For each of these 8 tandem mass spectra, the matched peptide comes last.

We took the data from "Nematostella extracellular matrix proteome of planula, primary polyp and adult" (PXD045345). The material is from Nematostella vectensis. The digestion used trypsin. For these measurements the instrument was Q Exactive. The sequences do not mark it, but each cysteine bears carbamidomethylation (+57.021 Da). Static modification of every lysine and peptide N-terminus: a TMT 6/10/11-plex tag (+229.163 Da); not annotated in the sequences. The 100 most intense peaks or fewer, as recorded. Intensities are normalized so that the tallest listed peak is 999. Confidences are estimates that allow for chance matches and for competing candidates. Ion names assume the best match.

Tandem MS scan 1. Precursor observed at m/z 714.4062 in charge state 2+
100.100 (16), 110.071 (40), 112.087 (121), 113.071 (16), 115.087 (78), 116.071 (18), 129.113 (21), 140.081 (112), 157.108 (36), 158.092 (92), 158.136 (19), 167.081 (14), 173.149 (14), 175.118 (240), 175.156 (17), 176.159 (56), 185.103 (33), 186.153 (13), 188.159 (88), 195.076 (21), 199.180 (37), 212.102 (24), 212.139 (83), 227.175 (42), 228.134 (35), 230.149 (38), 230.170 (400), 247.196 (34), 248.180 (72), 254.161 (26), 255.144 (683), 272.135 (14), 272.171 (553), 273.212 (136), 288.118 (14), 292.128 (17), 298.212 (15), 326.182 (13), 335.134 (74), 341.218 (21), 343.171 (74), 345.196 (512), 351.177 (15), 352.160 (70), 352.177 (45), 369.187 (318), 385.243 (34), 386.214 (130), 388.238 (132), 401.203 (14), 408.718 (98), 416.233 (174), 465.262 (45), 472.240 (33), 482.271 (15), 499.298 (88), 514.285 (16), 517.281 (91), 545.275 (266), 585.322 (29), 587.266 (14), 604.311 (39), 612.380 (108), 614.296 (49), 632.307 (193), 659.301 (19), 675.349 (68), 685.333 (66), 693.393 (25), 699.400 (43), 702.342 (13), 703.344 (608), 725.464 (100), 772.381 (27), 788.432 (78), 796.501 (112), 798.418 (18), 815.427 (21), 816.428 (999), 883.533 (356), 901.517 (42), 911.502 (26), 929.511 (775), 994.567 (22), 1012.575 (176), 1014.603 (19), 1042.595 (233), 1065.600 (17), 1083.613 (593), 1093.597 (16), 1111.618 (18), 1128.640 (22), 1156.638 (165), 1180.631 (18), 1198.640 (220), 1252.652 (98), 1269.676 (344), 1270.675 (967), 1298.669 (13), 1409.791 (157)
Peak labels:
| m/z | ion |
|---|---|
| 175.118 | y1 |
| 272.171 | y2 |
| 386.214 | y3 |
| 499.298 | y4 |
| 612.380 | y5 |
| 725.464 | y6 |
| 796.501 | y7 |
| 883.533 | y8 |
| 1012.575 | y9 |
| 1083.613 | y10 |
| 345.196 | b1 |
| 416.233 | b2 |
| 545.275 | b3 |
| 632.307 | b4 |
| 703.344 | b5 |
| 816.428 | b6 |
| 929.511 | b7 |
| 1042.595 | b8 |
| 1156.638 | b9 |
| 157.108 | y1-H2O |
| 158.092 | y1-NH3 |
| 254.161 | y2-H2O |
| 255.144 | y2-NH3 |
| 369.187 | y3-NH3 |
| 482.271 | y4-NH3 |
| 994.567 | y9-H2O |
| 1065.600 | y10-H2O |
| 614.296 | b4-H2O |
| 685.333 | b5-H2O |
| 798.418 | b6-H2O |
| 911.502 | b7-H2O |
| 388.238 | a2 |
| 517.281 | a3 |
| 604.311 | a4 |
| 675.349 | a5 |
| 788.432 | a6 |
| 901.517 | a7 |
| 1014.603 | a8 |
| 1128.640 | a9 |
| 199.180 | int LL-CO |
| 212.102 | int NP |
| 227.175 | int LL |
| 228.134 | int IN |
| 288.118 | int AES |
| 298.212 | int ALL |
| 341.218 | int LIN |
| 385.243 | int SALL |
| 401.203 | int ESAL |
| 112.087 | immonium R-NH3 |
| 129.113 | immonium R |
| 230.170 | cleaved tag |
Interpretation: DAESALLINPR
ID confidence: very strong
Also possible: none in contention
Molecular formula: C59[13C]4H107N16[15N]O20
Calculated mass: 1426.7983 Da
Error: -0.3 ppm
Neutral mass: 1426.798 Da

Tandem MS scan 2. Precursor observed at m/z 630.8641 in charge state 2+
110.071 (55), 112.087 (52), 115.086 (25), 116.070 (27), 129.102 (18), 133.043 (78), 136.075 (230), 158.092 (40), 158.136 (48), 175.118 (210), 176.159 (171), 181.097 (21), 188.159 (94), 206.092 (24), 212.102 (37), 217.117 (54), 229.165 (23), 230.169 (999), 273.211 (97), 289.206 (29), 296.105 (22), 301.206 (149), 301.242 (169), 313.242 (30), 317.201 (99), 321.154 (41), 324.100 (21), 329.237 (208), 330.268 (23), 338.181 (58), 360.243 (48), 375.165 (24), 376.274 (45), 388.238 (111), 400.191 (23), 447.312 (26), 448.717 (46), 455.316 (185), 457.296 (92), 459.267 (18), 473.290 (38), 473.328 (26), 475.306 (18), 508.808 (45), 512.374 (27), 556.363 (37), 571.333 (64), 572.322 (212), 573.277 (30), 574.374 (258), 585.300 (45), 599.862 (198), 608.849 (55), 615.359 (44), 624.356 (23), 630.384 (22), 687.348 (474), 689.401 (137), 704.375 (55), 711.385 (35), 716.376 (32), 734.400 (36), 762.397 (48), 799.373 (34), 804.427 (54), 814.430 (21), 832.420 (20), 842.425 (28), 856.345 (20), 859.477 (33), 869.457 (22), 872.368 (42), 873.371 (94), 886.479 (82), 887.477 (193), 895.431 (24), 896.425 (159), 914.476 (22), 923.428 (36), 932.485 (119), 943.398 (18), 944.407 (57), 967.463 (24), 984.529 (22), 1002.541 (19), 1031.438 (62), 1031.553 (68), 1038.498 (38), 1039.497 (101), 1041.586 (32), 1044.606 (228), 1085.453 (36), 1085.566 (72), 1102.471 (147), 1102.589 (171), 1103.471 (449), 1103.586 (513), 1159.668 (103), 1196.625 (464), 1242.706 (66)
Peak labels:
| m/z | ion |
|---|---|
| 376.274 | y1 |
| 473.328 | y2 |
| 574.374 | y3 |
| 689.401 | y4 |
| 804.427 | y5 |
| 932.485 | y6 |
| 329.237 | b1 |
| 457.296 | b2 |
| 572.322 | b3 |
| 687.348 | b4 |
| 455.316 | y2-H2O |
| 556.363 | y3-H2O |
| 914.476 | y6-H2O |
| 301.242 | a1 |
| 230.169 | cleaved tag |
Interpretation: VQDDTPK
ID confidence: very strong
Also possible: none in contention
Molecular formula: C49[13C]8H95N11[15N]2O18
Calculated mass: 1259.7127 Da
Error: +0.7 ppm
Neutral mass: 1259.714 Da

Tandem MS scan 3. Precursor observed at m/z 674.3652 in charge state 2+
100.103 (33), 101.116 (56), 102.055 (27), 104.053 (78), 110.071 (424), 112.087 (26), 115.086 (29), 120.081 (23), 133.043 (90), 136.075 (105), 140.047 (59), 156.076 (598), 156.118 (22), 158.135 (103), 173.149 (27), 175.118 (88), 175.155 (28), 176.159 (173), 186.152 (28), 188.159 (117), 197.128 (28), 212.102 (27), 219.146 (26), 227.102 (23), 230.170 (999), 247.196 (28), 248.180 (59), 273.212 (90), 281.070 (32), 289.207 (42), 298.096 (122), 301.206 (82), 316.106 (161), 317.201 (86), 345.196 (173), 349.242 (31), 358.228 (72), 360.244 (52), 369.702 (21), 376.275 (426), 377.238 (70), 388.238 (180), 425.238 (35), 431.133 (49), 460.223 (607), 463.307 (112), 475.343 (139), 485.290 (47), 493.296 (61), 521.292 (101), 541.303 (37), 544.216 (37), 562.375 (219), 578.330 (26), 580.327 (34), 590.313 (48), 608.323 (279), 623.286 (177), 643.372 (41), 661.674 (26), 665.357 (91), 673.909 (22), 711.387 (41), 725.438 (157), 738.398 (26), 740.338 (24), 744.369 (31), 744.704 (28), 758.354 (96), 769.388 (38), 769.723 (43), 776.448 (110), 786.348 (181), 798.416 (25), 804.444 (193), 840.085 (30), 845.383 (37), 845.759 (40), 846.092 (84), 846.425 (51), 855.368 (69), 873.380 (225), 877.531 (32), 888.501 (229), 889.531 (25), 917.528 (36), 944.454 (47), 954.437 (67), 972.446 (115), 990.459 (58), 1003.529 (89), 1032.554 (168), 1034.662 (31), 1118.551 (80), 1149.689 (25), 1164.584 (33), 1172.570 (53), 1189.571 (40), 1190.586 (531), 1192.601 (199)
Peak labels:
| m/z | ion |
|---|---|
| 376.275 | y1 |
| 475.343 | y2 |
| 562.375 | y3 |
| 725.438 | y4 |
| 888.501 | y5 |
| 1003.529 | y6 |
| 345.196 | b1 |
| 460.223 | b2 |
| 623.286 | b3 |
| 786.348 | b4 |
| 873.380 | b5 |
| 972.446 | b6 |
| 855.368 | b5-H2O |
| 954.437 | b6-H2O |
| 317.201 | a1 |
| 758.354 | a4 |
| 845.383 | a5 |
| 944.454 | a6 |
| 665.357 | prec-H2O 2+ |
| 136.075 | immonium Y |
| 230.170 | cleaved tag |
Interpretation: DDYYSVK
ID confidence: very strong
Also possible: none in contention
Molecular formula: C56[13C]8H96N10[15N]2O19
Calculated mass: 1346.7124 Da
Error: +2.6 ppm
Neutral mass: 1346.716 Da

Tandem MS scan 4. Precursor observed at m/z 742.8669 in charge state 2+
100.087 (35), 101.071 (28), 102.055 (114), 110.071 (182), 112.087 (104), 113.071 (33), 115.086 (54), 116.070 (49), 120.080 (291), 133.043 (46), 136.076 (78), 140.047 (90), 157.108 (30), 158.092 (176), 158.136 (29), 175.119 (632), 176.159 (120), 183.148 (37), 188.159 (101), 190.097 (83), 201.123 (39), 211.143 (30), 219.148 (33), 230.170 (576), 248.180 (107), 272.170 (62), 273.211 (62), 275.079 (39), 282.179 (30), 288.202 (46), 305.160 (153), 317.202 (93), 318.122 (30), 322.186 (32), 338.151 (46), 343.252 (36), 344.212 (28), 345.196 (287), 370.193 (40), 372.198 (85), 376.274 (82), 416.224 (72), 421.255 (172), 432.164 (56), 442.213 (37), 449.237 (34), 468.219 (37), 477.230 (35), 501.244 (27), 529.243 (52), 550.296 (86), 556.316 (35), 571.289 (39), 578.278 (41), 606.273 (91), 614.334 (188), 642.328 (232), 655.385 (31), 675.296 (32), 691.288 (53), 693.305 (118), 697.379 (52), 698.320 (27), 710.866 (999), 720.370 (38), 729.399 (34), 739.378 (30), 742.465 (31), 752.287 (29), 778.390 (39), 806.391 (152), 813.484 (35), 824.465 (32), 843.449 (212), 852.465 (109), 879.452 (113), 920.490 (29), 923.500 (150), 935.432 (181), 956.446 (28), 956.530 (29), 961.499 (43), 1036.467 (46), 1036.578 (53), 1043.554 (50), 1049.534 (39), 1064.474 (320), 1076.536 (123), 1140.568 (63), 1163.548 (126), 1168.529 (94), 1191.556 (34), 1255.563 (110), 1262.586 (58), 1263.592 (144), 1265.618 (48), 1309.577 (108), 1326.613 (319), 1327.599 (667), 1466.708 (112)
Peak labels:
| m/z | ion |
|---|---|
| 175.119 | y1 |
| 322.186 | y2 |
| 421.255 | y3 |
| 550.296 | y4 |
| 879.452 | y7 |
| 1168.529 | y9 |
| 317.202 | b1 |
| 477.230 | b2 |
| 606.273 | b3 |
| 693.305 | b4 |
| 806.391 | b5 |
| 935.432 | b6 |
| 1064.474 | b7 |
| 1163.548 | b8 |
| 157.108 | y1-H2O |
| 158.092 | y1-NH3 |
| 305.160 | y2-NH3 |
| 675.296 | b4-H2O |
| 449.237 | a2 |
| 578.278 | a3 |
| 778.390 | a5 |
| 102.055 | immonium E |
| 112.087 | immonium R-NH3 |
| 120.080 | immonium F |
| 133.043 | immonium C(cam) |
| 230.170 | cleaved tag |
Interpretation: SCESLEEVFR
ID confidence: very strong
Also possible: none in contention
Molecular formula: C60[13C]4H102N15[15N]O22S
Calculated mass: 1483.7180 Da
Error: +0.8 ppm
Neutral mass: 1483.719 Da

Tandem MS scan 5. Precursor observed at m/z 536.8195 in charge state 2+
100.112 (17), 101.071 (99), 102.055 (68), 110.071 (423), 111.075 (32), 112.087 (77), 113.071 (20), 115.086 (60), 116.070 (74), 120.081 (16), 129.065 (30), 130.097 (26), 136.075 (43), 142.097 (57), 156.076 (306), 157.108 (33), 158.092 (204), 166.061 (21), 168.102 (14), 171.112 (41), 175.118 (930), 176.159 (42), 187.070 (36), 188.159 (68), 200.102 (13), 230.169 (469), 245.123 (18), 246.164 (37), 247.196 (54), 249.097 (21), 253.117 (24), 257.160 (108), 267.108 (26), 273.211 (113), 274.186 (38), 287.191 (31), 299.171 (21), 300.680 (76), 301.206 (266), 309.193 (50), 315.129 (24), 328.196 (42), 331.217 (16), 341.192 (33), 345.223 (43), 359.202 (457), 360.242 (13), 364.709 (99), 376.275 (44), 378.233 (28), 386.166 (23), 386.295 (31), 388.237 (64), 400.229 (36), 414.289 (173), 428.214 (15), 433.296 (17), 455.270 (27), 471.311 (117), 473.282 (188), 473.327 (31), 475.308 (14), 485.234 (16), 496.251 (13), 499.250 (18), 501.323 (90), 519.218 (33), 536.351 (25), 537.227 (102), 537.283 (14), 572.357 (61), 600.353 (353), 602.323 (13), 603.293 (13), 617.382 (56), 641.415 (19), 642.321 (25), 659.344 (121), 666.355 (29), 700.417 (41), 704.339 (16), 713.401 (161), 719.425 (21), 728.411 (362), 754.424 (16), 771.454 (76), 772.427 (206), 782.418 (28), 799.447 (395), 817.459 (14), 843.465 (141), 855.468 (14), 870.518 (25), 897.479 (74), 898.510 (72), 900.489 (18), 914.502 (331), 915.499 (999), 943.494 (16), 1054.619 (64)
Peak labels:
| m/z | ion |
|---|---|
| 175.118 | y1 |
| 274.186 | y2 |
| 345.223 | y3 |
| 473.282 | y4 |
| 602.323 | y5 |
| 659.344 | y6 |
| 772.427 | y7 |
| 301.206 | b1 |
| 414.289 | b2 |
| 471.311 | b3 |
| 600.353 | b4 |
| 728.411 | b5 |
| 799.447 | b6 |
| 898.510 | b7 |
| 157.108 | y1-H2O |
| 158.092 | y1-NH3 |
| 257.160 | y2-NH3 |
| 328.196 | y3-NH3 |
| 455.270 | y4-H2O |
| 642.321 | y6-NH3 |
| 754.424 | y7-H2O |
| 782.418 | b6-NH3 |
| 273.211 | a1 |
| 386.295 | a2 |
| 572.357 | a4 |
| 700.417 | a5 |
| 771.454 | a6 |
| 870.518 | a7 |
| 171.112 | int LG |
| 187.070 | int GE |
| 200.102 | int QA |
| 299.171 | int QAV |
| 315.129 | int GEQ |
| 386.166 | int GEQA |
| 428.214 | int LGEQ |
| 101.071 | immonium Q |
| 102.055 | immonium E |
| 112.087 | immonium R-NH3 |
| 230.169 | cleaved tag |
Interpretation: ALGEQAVR
ID confidence: very strong
Also possible: none in contention
Molecular formula: C43[13C]4H82N13[15N]O14
Calculated mass: 1071.6239 Da
Error: +0.5 ppm
Neutral mass: 1071.624 Da

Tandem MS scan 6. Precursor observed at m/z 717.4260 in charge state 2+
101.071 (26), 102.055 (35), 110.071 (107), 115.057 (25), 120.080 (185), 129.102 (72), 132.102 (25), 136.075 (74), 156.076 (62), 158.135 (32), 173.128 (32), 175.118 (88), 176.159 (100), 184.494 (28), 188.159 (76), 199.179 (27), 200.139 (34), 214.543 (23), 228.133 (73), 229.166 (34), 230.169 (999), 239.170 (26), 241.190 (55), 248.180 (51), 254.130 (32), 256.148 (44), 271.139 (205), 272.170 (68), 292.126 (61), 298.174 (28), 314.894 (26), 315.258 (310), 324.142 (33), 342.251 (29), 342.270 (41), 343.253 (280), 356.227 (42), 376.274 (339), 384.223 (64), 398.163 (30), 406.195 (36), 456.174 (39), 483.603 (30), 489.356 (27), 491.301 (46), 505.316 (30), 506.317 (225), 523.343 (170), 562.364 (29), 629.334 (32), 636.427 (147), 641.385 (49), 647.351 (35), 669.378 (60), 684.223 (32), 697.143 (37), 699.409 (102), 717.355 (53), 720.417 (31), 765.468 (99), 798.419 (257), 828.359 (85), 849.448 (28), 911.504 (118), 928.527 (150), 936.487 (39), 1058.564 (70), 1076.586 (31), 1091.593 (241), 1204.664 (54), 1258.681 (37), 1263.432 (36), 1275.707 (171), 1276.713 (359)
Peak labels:
| m/z | ion |
|---|---|
| 376.274 | y1 |
| 523.343 | y2 |
| 636.427 | y3 |
| 765.468 | y4 |
| 928.527 | y5 |
| 1091.593 | y6 |
| 343.253 | b1 |
| 506.317 | b2 |
| 669.378 | b3 |
| 798.419 | b4 |
| 911.504 | b5 |
| 1058.564 | b6 |
| 315.258 | a1 |
| 641.385 | a3 |
| 406.195 | int YEL |
| 456.174 | int YYE |
| 102.055 | immonium E |
| 120.080 | immonium F |
| 136.075 | immonium Y |
| 230.169 | cleaved tag |
Interpretation: IYYELFK
ID confidence: very strong
Also possible: none in contention
Molecular formula: C66[13C]8H110N10[15N]2O16
Calculated mass: 1432.8372 Da
Error: +0.2 ppm
Neutral mass: 1432.837 Da

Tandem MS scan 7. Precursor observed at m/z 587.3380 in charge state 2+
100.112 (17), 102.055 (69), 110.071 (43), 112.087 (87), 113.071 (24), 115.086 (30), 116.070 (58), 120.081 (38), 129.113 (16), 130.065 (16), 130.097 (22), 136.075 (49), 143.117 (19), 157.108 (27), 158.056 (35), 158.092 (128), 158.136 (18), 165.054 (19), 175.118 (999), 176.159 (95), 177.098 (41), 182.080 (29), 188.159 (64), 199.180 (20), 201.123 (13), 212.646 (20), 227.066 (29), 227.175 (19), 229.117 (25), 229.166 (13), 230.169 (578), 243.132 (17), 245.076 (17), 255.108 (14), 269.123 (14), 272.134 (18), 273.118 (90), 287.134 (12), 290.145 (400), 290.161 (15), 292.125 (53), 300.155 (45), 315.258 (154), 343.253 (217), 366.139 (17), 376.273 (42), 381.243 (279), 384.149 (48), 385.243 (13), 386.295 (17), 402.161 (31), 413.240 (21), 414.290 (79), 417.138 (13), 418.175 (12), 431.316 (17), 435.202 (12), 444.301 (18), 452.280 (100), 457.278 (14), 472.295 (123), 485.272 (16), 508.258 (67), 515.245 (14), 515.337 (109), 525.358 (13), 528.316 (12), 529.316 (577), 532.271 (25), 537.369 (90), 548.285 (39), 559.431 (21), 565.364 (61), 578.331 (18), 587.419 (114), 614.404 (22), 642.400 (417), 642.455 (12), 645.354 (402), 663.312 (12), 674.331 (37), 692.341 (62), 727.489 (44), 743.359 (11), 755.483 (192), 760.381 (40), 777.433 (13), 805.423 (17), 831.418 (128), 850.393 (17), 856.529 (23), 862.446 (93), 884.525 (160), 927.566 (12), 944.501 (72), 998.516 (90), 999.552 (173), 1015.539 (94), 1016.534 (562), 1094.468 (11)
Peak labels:
| m/z | ion |
|---|---|
| 175.118 | y1 |
| 290.145 | y2 |
| 532.271 | y4 |
| 645.354 | y5 |
| 760.381 | y6 |
| 831.418 | y7 |
| 343.253 | b1 |
| 414.290 | b2 |
| 529.316 | b3 |
| 642.400 | b4 |
| 755.483 | b5 |
| 884.525 | b6 |
| 999.552 | b7 |
| 157.108 | y1-H2O |
| 158.092 | y1-NH3 |
| 272.134 | y2-H2O |
| 273.118 | y2-NH3 |
| 402.161 | y3-NH3 |
| 515.245 | y4-NH3 |
| 743.359 | y6-NH3 |
| 315.258 | a1 |
| 386.295 | a2 |
| 614.404 | a4 |
| 727.489 | a5 |
| 856.529 | a6 |
| 578.331 | prec-H2O 2+ |
| 199.180 | int LI-CO |
| 201.123 | int DL-CO |
| 227.066 | int ED-H2O |
| 227.175 | int LI |
| 229.117 | int DL |
| 243.132 | int IE |
| 245.076 | int ED |
| 300.155 | int ADL |
| 413.240 | int ADLI |
| 102.055 | immonium E |
| 112.087 | immonium R-NH3 |
| 129.113 | immonium R |
| 230.169 | cleaved tag |
Interpretation: LADLIEDR
ID confidence: very strong
Also possible: none in contention
Molecular formula: C48[13C]4H89N12[15N]O17
Calculated mass: 1172.6604 Da
Error: +0.9 ppm
Neutral mass: 1172.661 Da

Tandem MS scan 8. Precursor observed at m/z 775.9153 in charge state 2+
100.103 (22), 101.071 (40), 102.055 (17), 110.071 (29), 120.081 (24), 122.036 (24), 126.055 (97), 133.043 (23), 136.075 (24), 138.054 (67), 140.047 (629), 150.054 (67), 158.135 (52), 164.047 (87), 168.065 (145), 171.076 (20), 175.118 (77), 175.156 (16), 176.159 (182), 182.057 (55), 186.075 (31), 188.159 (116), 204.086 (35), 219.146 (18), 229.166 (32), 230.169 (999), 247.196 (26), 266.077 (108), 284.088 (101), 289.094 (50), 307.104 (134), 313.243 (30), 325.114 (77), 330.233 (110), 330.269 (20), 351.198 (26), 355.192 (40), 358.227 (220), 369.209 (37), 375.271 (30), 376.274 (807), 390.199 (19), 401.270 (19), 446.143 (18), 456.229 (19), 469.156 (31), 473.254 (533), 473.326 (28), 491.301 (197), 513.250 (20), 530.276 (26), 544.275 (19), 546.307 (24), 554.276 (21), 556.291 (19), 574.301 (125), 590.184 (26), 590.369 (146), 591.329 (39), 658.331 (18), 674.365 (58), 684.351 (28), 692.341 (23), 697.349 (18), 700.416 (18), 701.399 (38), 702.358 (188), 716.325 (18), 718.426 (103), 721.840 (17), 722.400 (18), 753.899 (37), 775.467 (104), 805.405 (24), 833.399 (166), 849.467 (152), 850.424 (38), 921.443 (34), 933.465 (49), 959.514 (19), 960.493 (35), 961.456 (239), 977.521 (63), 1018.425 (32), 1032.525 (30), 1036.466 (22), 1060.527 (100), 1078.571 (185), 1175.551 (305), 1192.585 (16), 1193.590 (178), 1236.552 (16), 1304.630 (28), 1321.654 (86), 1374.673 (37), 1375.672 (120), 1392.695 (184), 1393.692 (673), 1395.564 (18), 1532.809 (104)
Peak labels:
| m/z | ion |
|---|---|
| 376.274 | y1 |
| 491.301 | y2 |
| 590.369 | y3 |
| 718.426 | y4 |
| 849.467 | y5 |
| 977.521 | y6 |
| 1078.571 | y7 |
| 1193.590 | y8 |
| 358.227 | b1 |
| 473.254 | b2 |
| 574.301 | b3 |
| 702.358 | b4 |
| 833.399 | b5 |
| 961.456 | b6 |
| 1060.527 | b7 |
| 1175.551 | b8 |
| 700.416 | y4-H2O |
| 701.399 | y4-NH3 |
| 959.514 | y6-H2O |
| 960.493 | y6-NH3 |
| 456.229 | b2-NH3 |
| 556.291 | b3-H2O |
| 684.351 | b4-H2O |
| 330.233 | a1 |
| 546.307 | a3 |
| 674.365 | a4 |
| 805.405 | a5 |
| 933.465 | a6 |
| 1032.525 | a7 |
| 101.071 | immonium Q |
| 230.169 | cleaved tag |
Interpretation: QDTQMQVDK
ID confidence: very strong
Also possible: none in contention
Molecular formula: C59[13C]8H113N15[15N]2O22S
Calculated mass: 1549.8176 Da
Error: -1.0 ppm
Neutral mass: 1549.816 Da